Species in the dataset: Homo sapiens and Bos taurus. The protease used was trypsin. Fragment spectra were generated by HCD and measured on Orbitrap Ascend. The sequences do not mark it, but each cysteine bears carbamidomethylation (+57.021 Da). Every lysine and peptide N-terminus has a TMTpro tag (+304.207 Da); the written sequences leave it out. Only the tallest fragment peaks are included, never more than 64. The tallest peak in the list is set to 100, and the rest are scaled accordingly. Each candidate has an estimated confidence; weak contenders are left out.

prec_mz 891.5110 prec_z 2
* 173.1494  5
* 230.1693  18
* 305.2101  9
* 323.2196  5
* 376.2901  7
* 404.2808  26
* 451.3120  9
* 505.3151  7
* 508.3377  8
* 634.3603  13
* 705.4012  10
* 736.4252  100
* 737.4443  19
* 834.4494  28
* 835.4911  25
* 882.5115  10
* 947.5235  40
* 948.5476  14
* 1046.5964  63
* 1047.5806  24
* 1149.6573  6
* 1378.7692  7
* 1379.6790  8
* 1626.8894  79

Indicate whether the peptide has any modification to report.
No, there is none to report.

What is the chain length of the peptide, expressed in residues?
11 residues in total.

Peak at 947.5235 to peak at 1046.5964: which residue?
gap=99.0729; residue=valine (V); residue mass=99.0684

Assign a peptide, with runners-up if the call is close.
VTEAEIVPMGK
Reliability: 99%

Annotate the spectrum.
305.2101 whole tag | 376.2901 a1+ | 404.2808 b1+ | 451.3120 y1+ | 505.3151 b2+ | 508.3377 y2+ | 634.3603 b3+ | 705.4012 b4+ | 736.4252 y4+ | 834.4494 b5+ | 835.4911 y5+ | 882.5115 prec-H2O++ | 947.5235 b6+ | 1046.5964 b7+ | 1378.7692 y10+

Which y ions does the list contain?
y1, y2, y4, y5 and y10.

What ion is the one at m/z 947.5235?
At m/z 947.5235 the ion is b6+, which denotes the first 6 residues (VTEAEI), charge 1+.